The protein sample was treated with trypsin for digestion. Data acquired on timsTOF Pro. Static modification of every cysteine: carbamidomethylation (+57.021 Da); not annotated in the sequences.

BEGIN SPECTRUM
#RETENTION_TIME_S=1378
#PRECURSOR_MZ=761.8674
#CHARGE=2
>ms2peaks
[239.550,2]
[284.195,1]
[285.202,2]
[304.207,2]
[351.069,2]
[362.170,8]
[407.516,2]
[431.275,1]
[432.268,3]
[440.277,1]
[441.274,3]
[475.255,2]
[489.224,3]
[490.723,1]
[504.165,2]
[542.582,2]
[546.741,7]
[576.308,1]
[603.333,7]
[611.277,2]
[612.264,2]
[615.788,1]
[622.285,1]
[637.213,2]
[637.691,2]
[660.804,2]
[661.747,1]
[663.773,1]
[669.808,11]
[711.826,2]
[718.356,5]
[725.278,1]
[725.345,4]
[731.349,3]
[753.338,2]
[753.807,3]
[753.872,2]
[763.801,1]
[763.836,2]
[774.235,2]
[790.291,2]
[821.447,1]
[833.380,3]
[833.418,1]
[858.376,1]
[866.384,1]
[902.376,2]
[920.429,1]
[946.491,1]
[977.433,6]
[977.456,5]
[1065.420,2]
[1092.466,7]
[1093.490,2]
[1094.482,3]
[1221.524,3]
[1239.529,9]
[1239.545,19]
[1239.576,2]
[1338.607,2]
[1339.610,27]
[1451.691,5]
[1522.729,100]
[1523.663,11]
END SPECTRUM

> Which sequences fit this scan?
1) AIVFDGSDDYHKR (near certain, 99%)

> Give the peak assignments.
284.195	b_3+
285.202	y_2-H2O+
362.170	internal VFD
440.277	y_3+
475.255	internal IVFD
489.224	y_8++
546.741	y_9++
603.333	y_4+
611.277	y_10-H2O++
660.804	y_11-H2O++
669.808	y_11++
718.356	y_5+
833.380	y_6+
902.376	b_9-H2O+
920.429	y_7+
977.433	y_8+
1092.466	y_9+
1221.524	y_10-H2O+
1239.545	y_10+
1338.607	y_11+
1451.691	y_12+
1522.729	parent+

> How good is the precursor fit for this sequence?
Using the theoretical m/z of 761.8679, one obtains an error of -0.6 ppm.

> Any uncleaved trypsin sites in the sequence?
1 missed: after K12.

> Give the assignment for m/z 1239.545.
m/z 1239.545 is identified as y_10+, representing the last 10 residues (FDGSDDYHKR), charge 1+.

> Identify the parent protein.
D-xylonate dehydratase (xylD, Q9A9Z2), residues 426 to 438.